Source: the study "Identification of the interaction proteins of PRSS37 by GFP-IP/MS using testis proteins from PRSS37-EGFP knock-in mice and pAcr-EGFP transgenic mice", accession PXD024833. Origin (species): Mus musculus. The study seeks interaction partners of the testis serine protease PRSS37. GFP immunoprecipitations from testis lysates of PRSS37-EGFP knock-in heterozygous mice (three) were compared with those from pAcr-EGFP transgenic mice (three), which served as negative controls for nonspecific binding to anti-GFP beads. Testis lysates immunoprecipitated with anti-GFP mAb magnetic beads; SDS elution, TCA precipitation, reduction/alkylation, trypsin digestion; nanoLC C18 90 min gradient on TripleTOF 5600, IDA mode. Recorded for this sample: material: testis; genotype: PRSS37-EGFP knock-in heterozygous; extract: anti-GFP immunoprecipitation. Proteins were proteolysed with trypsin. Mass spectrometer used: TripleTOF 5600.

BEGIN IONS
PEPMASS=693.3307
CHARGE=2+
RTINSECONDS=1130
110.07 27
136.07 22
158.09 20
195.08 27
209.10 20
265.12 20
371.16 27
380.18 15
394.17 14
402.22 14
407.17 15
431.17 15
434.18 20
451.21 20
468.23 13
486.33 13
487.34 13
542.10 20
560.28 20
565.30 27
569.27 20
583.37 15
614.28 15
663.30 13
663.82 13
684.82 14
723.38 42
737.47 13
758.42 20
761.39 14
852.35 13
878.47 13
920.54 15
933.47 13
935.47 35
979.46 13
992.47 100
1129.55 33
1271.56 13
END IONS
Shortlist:
- NAAHGPDTFASAAR [90%]
PTMs: none | Formula: C58H88N20O20 | Theoretical neutral mass: 1384.6484 Da | Error: -1.1 ppm | Intensity explained: 46% | Cleavages seen: 4 of 13 | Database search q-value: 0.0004 | Protein match: Nucleoside diphosphate kinase homolog 7 (Nme7, Q9QXL8) | Location: 222-235
Fragment ions: imm(H) 110.07, a2 158.09, AH internal 209.10, HGPD internal 407.17, b5-NH3 434.18, b5 451.21, y9++ 468.23, b7 663.30, parent-NH3++ 684.82, y7 723.38, y9 935.47, y10 992.47, y11 1129.55